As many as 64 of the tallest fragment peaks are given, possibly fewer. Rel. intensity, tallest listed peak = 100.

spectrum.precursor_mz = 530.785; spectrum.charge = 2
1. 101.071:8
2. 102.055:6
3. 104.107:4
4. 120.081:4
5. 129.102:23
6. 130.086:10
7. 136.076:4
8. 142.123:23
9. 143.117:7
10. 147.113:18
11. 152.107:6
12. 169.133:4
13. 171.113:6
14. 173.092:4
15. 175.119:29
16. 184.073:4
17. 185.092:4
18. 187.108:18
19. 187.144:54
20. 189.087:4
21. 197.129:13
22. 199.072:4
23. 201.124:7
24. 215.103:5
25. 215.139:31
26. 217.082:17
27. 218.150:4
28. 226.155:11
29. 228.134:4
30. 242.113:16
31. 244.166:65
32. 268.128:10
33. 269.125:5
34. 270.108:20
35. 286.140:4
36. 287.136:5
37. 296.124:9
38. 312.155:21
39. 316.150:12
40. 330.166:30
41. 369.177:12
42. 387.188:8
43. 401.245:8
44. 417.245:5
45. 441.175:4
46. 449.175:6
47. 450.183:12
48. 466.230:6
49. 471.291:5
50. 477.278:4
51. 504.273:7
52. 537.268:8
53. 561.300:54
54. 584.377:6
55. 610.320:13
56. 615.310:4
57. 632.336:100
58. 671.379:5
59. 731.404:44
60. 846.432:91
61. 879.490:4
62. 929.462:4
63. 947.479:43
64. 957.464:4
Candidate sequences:
1) ITDVAGSLER	confident
Modifications: none; Formula: C44H77N13O17; Matched intensity: 64%
Fragment annotation: E immonium (102.055) | int. VA-CO (143.117) | int. VA (171.113) | y1 (175.119) | int. DV-CO (187.108) | a2 (187.144) | int. TD-CO (189.087) | b2-H2O (197.129) | int. TD-H2O (199.072) | int. SL (201.124) | int. DV (215.103) | b2 (215.139) | int. TD (217.082) | int. VAG (228.134) | int. DVA (286.140) | y2-NH3 (287.136) | b3-H2O (312.155) | int. TDV (316.150) | b3 (330.166) | int. TDVA (387.188) | y3 (417.245) | y4 (504.273) | y5 (561.300) | y6-NH3 (615.310) | y6 (632.336) | y7 (731.404) | y8 (846.432) | y9-H2O (929.462) | y9 (947.479)

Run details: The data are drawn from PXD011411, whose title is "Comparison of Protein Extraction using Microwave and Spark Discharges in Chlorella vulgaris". The sample material stems from Chlorella vulgaris. The study compares protein extraction from the green alga Chlorella vulgaris by classical microwave treatment and by a self-developed spark discharge (plasma), and looks at protein modifications to judge which method is gentler. Proteins were recovered from the supernatant and the pellet, processed either directly after treatment or after 2 h incubation on ice. Sample details: material: whole cells; treatment: spark discharge; extract: pellet; time: directly processed. The protease here was trypsin. The mass spectrometer used was Q Exactive, with HCD as the fragmentation method.